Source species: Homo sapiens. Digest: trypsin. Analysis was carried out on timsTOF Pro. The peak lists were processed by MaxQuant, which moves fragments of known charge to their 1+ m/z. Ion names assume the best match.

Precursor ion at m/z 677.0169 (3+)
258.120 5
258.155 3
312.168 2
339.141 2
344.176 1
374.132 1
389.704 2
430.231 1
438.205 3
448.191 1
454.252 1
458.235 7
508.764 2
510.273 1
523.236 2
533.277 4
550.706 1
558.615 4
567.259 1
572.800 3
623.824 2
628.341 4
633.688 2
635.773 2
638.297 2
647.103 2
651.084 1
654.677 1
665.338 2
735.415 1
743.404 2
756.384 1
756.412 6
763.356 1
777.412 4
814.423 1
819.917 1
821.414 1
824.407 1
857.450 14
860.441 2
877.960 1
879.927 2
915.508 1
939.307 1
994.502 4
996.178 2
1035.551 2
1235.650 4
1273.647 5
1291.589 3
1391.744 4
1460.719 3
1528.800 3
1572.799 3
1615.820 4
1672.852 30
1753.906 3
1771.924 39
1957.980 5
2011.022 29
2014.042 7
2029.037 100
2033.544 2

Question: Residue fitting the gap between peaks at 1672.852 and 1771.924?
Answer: Gap: 99.072 | Match: valine (V) | Residue mass: 99.068

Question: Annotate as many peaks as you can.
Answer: 458.24: y4; 628.34: y6 +GL; 756.41: y7 +Q; 857.45: y8 +T; 994.50: y9 +H; 1235.65: y11 +LQ; 1391.74: y13 +GV; 1528.80: y14 +H; 1615.82: y15 +S; 1672.85: y16 +G; 1771.92: y17 +V; 1957.98: y18 +W; 258.12: b2 +AW; 638.30: b6; 454.25: b9++ +GVL; 1035.55: b10 +Q; 1273.65: b12 +HT; 756.38: y14-NH3++; 1753.91: y17-H2O; 877.96: y17-NH3++; 777.41: b15-H2O++; 2029.04: precursor; 339.14: int. GSHG

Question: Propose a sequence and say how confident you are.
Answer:
1. AWVGSHGVLQHTQGLPADR | confident

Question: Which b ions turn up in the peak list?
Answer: b2, b6, b9, b10 and b12.